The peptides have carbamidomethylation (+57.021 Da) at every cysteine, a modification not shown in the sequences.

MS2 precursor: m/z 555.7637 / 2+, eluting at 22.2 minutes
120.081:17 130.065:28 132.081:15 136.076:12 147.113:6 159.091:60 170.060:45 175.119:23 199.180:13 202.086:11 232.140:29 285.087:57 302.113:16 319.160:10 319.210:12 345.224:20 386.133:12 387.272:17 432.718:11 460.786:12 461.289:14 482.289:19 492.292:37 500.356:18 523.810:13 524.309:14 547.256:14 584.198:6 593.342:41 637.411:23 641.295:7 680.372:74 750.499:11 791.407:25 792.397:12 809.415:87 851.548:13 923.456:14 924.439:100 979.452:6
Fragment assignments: 924.439 -> y8; 809.415 -> y7; 680.372 -> y6; 159.091 -> imm(W); 593.342 -> y5; 492.292 -> y4; 232.140 -> y2; 791.407 -> y7-H2O; 175.119 -> y1; 345.224 -> y3; 120.081 -> imm(F); 302.113 -> b2; 547.256 -> prec-NH3++
Likeliest peptide: WDQ(+0.98)STFIGR
Confidence: 90%
Lower-ranked matches: WDQ(+0.98)STFLGR (5%)
Leucine and isoleucine cannot be told apart here.
Elemental formula: C50H71N13O16
Calculated monoisotopic mass: 1109.5142 Da
Bonds covered: 8 of 8

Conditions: Sample origin: Homo sapiens. Peptides were produced with trypsin as the protease. Spectra were acquired by HCD fragmentation.